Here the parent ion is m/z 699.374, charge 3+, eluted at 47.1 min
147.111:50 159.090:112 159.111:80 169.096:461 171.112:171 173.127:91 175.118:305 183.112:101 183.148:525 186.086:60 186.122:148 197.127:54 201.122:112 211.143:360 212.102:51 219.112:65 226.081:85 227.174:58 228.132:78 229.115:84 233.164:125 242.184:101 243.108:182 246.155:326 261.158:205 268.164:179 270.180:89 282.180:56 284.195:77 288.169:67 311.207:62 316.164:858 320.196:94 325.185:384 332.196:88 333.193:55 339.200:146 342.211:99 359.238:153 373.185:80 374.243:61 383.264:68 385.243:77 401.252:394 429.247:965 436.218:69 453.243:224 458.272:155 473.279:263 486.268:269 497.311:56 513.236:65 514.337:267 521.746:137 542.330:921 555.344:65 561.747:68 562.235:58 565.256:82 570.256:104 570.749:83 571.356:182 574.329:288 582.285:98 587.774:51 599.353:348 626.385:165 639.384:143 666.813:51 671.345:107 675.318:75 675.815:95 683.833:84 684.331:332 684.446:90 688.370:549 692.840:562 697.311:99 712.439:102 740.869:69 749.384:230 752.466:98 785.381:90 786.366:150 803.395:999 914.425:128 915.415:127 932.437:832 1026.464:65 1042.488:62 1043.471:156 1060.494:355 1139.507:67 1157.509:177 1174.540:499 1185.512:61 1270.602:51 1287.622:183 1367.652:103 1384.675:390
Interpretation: GLPAFLLPLNQEDNTNLAR 0.99
Elemental formula: C93H150N26O29; Calculated monoisotopic mass: 2095.1062 Da; Matched intensity: 81%; Order not shown by the fragments: G1-L2
Interpreted peaks:
169.096 → internal PA
171.112 → b2
175.118 → y1
183.148 → internal LP-28
211.143 → internal LP
219.112 → internal AF
227.174 → internal LL
228.132 → internal LN
233.164 → internal FL-28
243.108 → internal NQ
246.155 → y2
261.158 → internal FL
268.164 → b3
282.180 → internal LPA
311.207 → a4
316.164 → internal PAF
325.185 → internal PLN
332.196 → internal AFL
339.200 → b4
342.211 → y3-17
359.238 → y3
374.243 → internal FLL
429.247 → internal LPAF
453.243 → internal PLNQ
458.272 → a5
473.279 → y4
486.268 → b5
521.746 → y9-18^2
542.330 → internal PAFLL
571.356 → a6
574.329 → y5
582.285 → internal PLNQE
587.774 → y10^2
599.353 → b6
639.384 → internal PAFLLP
671.345 → y6-17
683.833 → y12-18^2
684.331 → y12-17^2
684.446 → a7
688.370 → y6
692.840 → y12^2
697.311 → internal PLNQED
712.439 → b7
740.869 → y13-17^2
749.384 → y13^2
785.381 → y7-18
786.366 → y7-17
803.395 → y7
914.425 → y8-18
915.415 → y8-17
932.437 → y8
1042.488 → y9-18
1043.471 → y9-17
1060.494 → y9
1157.509 → y10-17
1174.540 → y10
1270.602 → y11-17
1287.622 → y11
1367.652 → y12-17
1384.675 → y12

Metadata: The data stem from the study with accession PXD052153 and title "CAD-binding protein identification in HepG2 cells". The sample comes from Homo sapiens. Sample details: strain: HepG2; material: cell lysate; genotype: stable expression of FLAG-tagged CAD; treatment: pull-down with bait FLAG-CAD; extract: anti-FLAG M2 affinity purification, on-bead tryptic digest. The sample was digested using trypsin. Spectra from Q Exactive, fragmentation method HCD.